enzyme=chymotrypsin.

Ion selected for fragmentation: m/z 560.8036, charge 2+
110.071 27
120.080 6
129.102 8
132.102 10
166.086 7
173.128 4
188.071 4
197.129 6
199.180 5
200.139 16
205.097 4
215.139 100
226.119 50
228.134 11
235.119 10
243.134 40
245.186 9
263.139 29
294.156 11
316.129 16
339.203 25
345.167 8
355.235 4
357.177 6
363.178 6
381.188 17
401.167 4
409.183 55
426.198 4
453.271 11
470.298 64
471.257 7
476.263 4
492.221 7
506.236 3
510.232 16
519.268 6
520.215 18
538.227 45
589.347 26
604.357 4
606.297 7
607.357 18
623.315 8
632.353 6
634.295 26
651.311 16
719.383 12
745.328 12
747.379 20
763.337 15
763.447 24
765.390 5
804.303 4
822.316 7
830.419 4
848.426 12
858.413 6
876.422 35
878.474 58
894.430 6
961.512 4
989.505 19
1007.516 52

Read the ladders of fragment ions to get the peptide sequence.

Precursor record: m/z 560.8036 | charge 2+ | neutral mass 1119.593 Da.

y ladder as read from the C-terminus, with water plus a proton (19.018) as the base:
y1 132.102: +113.084 = L/I
y2 245.186: +113.084 = L/I
y4 470.298: +225.112 = a gap that fits P + Q (order open)
y5 607.357: +137.059 = H
y? 763.447: +156.090 = a gap that fits R, or G + V (order open)
y? 878.474: +115.027 = D
y? 1007.516: +129.042 = E
From the final y ion to the whole peptide (MH+): 113.08 = L/I

b ions, from the N-terminus, starting at a proton (1.007):
b2 243.134: +242.127 = a gap that fits E + L/I, or K + N (order open)
b? 651.311: +408.177 = residues not identified by this step
b? 876.422: +225.111 = a gap that fits P + Q (order open)
b? 989.505: +113.083 = L/I
Whole peptide (MH+, less water) minus the last b ion: 113.08 = L/I

Result: LED[156.090 Da]H[225.111 Da]LL, incomplete where a mass is shown. I and L are not distinguished.

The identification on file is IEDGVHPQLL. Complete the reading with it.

156.090 Da is GV, whose residues add up to 156.090.
225.111 Da is PQ, whose residues add up to 225.111.
Total: 1119.592 Da calculated, 1119.593 Da from the precursor.

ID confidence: 0.99
Matched peaks: 110.071 Imm-H | 132.102 y(1) | 215.139 a(2) | 226.119 internal PQ | 235.119 internal HP | 243.134 b(2) | 245.186 y(2) | 294.156 internal GVH | 339.203 internal PQL | 355.235 y(3)-H2O | 363.178 internal HPQ | 401.167 internal EDGV | 409.183 internal DGVH | 453.271 y(4)-NH3 | 470.298 y(4) | 476.263 internal HPQL | 607.357 y(5) | 623.315 a(6) | 651.311 b(6) | 763.447 y(7) | 848.426 a(8) | 858.413 b(8)-H2O | 876.422 b(8) | 878.474 y(8) | 961.512 a(9) | 989.505 b(9) | 1007.516 y(9)